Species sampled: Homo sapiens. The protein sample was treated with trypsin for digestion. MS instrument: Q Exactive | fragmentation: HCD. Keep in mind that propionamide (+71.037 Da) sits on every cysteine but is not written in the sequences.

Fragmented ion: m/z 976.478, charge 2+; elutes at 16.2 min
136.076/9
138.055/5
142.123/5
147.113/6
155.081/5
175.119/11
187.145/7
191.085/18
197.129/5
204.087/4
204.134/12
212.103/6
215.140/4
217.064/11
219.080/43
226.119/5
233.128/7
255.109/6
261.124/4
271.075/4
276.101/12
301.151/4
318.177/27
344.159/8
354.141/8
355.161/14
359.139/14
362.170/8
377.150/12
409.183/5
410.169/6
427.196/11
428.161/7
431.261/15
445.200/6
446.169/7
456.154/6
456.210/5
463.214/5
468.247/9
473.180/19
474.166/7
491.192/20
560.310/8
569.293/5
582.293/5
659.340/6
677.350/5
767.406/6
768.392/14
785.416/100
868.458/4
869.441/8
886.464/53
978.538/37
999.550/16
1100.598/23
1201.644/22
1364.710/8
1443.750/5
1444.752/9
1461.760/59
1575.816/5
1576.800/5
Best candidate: M(ox)AGTNPYTTITPQEINGK (99%)
Elemental formula: C83H134N22O30S | Explained intensity: 80% | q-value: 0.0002 | Taxon: Homo sapiens | Measured neutral mass: 1950.941 Da | Termini: one end was not made by the enzyme | Residues whose order the peaks leave open: M1-A2, P12-Q13
Peak identities:
immonium Y	136.076
y1	147.113
b2-CH4SO	155.081
int TI-CO	187.145
a2	191.085
int TI-H2O	197.129
y2	204.134
b3-CH4SO	212.103
int TI	215.140
b2	219.080
int PQ	226.119
int PY-CO	233.128
int PY	261.124
b3	276.101
y3-NH3	301.151
y3	318.177
int AGTN	344.159
int PQE	355.161
b4-H2O	359.139
int PYT	362.170
b4	377.150
b5-CH4SO	427.196
y4	431.261
int TPQE	456.210
int PQEI	468.247
b5-H2O	473.180
b5-NH3	474.166
b5	491.192
y5	560.310
int PQEIN	582.293
int PYTTIT	677.350
y7-H2O	767.406
y7-NH3	768.392
y7	785.416
y8-H2O	868.458
y8-NH3	869.441
y8	886.464
y9	999.550
y10	1100.598
y11	1201.644
y12	1364.710
y13-H2O	1443.750
y13	1461.760
y14	1575.816